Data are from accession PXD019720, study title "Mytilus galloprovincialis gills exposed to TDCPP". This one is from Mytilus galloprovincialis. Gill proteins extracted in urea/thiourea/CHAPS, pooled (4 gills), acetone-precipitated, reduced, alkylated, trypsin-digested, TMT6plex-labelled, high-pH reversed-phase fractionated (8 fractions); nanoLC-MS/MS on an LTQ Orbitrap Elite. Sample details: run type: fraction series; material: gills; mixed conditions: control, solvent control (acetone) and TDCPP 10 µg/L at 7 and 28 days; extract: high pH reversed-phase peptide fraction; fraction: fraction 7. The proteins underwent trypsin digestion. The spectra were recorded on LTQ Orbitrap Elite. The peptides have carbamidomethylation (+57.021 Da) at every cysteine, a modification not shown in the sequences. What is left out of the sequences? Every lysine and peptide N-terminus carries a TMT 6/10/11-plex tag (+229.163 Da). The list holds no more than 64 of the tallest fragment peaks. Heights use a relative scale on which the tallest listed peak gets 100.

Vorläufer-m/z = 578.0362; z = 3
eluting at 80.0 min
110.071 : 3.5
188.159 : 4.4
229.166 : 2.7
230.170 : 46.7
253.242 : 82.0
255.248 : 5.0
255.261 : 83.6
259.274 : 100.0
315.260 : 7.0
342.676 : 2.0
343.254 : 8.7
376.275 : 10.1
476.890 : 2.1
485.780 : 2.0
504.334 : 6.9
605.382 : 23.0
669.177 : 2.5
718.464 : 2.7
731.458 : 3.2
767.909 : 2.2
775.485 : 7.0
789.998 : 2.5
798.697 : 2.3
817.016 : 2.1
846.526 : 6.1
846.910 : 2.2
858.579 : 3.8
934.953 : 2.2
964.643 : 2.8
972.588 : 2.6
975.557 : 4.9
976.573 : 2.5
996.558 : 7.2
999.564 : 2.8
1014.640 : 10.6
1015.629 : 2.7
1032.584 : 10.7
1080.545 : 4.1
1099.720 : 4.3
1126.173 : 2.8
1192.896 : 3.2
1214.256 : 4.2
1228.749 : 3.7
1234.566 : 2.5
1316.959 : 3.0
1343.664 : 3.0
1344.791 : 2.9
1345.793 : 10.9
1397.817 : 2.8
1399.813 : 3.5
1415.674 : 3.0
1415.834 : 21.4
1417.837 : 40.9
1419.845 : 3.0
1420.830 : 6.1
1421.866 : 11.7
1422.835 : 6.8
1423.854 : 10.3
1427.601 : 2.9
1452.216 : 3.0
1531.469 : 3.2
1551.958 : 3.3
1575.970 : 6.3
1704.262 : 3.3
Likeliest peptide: LKGEAGITQK
ID confidence: 99%
Modifications: only the fixed ones; Formula: C69[13C]12H141N16[15N]3O21; Share of listed intensity explained: 23%; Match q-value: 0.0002; Order not fixed by the main ion series: none
Matched peaks:
| m/z | ion |
|---|---|
| 376.275 | y1 |
| 504.334 | y2 |
| 605.382 | y3 |
| 718.464 | y4 |
| 775.485 | y5 |
| 846.526 | y6 |
| 975.557 | y7 |
| 1032.584 | y8 |
| 343.254 | b1 |
| 1014.640 | b6 |
| 1228.749 | b8 |
| 315.260 | a1 |
| 230.170 | whole tag |